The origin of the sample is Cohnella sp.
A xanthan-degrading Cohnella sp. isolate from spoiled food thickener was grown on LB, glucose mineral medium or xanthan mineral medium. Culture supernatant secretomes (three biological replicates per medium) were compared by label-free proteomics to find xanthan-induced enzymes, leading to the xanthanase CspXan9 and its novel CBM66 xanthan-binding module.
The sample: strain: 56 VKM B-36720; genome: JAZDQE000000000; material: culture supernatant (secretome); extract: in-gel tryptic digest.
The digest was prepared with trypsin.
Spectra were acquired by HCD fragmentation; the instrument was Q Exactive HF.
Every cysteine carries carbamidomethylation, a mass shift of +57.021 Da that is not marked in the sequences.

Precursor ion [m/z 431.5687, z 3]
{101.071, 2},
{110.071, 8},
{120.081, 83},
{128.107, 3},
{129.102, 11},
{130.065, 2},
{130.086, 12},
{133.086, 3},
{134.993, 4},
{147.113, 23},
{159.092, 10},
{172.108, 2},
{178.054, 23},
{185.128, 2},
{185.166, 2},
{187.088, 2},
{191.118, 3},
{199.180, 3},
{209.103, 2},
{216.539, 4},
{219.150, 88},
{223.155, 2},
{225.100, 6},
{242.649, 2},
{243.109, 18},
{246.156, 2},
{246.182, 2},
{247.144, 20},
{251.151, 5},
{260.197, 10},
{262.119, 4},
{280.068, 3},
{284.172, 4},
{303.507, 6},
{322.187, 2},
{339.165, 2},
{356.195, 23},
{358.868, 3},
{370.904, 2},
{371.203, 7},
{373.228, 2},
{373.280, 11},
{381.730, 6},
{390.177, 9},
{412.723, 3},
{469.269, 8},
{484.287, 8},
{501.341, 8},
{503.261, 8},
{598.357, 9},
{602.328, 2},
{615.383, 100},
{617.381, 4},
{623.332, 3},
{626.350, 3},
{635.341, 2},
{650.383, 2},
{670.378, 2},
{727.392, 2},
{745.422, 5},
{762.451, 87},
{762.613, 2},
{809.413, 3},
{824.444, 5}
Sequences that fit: {"FAHLPGWLSHK": 0.99}
Modifications: none | Chemical formula: C63H89N17O13 | Calculated mass: 1291.6826 Da | Precursor mass error: +1.3 ppm | Intensity explained: 28% | Bonds covered: 9 of 10 | Source protein: Gfo/Idh/MocA family oxidoreductase (KB449_13415, A0ABT6TJ47) | Protein positions: 16-26 | Neutral mass: 1291.684 Da | Residues the ladder does not order: F1-A2
Peak identities: {"H immonium": 110.071, "F immonium": 120.081, "y1-H2O": 129.102, "y1-NH3": 130.086, "y1": 147.113, "W immonium": 159.092, "a2": 191.118, "y4++": 242.649, "y2": 284.172, "int(AHL)": 322.187, "y9+++": 358.868, "y3": 371.203, "y7++": 412.723, "y8++": 469.269, "y4": 484.287, "b6": 623.332, "y5": 670.378, "y6": 727.392, "b7": 809.413, "y7": 824.444}